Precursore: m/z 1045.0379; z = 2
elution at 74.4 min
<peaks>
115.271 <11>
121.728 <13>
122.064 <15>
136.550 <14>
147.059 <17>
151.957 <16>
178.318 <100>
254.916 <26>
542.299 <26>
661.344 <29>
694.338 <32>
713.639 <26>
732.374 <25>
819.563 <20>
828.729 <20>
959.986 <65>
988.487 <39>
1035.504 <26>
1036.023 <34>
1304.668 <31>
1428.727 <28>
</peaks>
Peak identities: 542.299 is y4; 1428.727 is y14; 959.986 is y18++; 988.487 is y19++ +G; 661.344 is b6; 732.374 is b7 +A; 1304.668 is b13; 694.338 is b14-H2O++; 1036.023 is precursor-H2O++
Interpretation: IGPQHQAGSDSLLTAATFFK - 0.90
Elemental formula: C94H145N25O29; Explained intensity: 51%; Order not shown by the fragments: P3-Q6, G8-L13, T14-A16, T17-K20

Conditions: The study's record names Yarrowia lipolytica and Rhodotorula toruloides. Sample details: strain: IFO0880; material: cells; method: label-free data-dependent acquisition, Orbitrap Fusion Lumos. Digestion of the proteins employed trypsin. Which fragmentation method? HCD.